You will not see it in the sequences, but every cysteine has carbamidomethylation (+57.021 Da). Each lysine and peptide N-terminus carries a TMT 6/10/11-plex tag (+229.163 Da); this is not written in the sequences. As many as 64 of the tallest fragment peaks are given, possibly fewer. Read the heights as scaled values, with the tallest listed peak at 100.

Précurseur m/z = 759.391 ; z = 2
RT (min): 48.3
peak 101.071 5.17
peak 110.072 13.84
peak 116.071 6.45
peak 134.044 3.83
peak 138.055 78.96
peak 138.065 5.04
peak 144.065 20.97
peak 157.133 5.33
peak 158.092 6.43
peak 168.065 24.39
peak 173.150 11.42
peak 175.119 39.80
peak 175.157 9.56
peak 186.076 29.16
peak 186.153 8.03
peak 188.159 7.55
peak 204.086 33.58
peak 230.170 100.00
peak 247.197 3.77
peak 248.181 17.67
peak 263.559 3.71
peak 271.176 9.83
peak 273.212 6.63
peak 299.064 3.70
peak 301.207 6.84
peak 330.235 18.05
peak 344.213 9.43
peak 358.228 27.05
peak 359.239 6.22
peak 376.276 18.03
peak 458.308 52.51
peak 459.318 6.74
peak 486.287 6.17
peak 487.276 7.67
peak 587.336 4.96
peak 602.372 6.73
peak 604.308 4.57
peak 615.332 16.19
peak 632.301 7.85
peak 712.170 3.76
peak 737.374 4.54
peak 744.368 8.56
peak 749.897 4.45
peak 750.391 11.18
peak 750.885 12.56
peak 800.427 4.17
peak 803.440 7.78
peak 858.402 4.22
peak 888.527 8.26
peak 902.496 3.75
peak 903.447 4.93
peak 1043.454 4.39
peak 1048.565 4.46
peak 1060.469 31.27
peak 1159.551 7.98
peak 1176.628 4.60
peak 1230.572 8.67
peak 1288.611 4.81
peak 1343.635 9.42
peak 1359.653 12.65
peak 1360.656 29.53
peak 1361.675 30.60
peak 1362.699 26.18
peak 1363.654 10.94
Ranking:
* QQEENSDVAIR (99%)
Formula: C59[13C]4H105N18[15N]O24; Calculated monoisotopic mass: 1516.7684 Da; Matched intensity: 42%; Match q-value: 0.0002; Precursor neutral mass: 1516.767 Da; Order not fixed by the main ion series: S6-D7
Ions assigned:
| m/z | ion |
|---|---|
| 175.119 | y1 |
| 359.239 | y3 |
| 458.308 | y4 |
| 903.447 | y8 |
| 358.228 | b1 |
| 486.287 | b2 |
| 615.332 | b3 |
| 744.368 | b4 |
| 858.402 | b5 |
| 1060.469 | b7 |
| 1159.551 | b8 |
| 1230.572 | b9 |
| 158.092 | y1-NH3 |
| 271.176 | y2-NH3 |
| 1043.454 | b7-NH3 |
| 330.235 | a1 |
| 587.336 | a3 |
| 750.391 | prec-H2O^2+ |
| 750.885 | prec-NH3^2+ |
| 101.071 | imm Q |
| 230.170 | cleaved tag |

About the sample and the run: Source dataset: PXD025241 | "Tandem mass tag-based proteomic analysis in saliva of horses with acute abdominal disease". Taxon: Equus caballus. Conditions of this sample: material: saliva; mixed conditions: acute abdominal disease and healthy horses with pooled internal standard. Proteolytic enzyme: trypsin. The experiment used Q Exactive Plus as its mass spectrometer.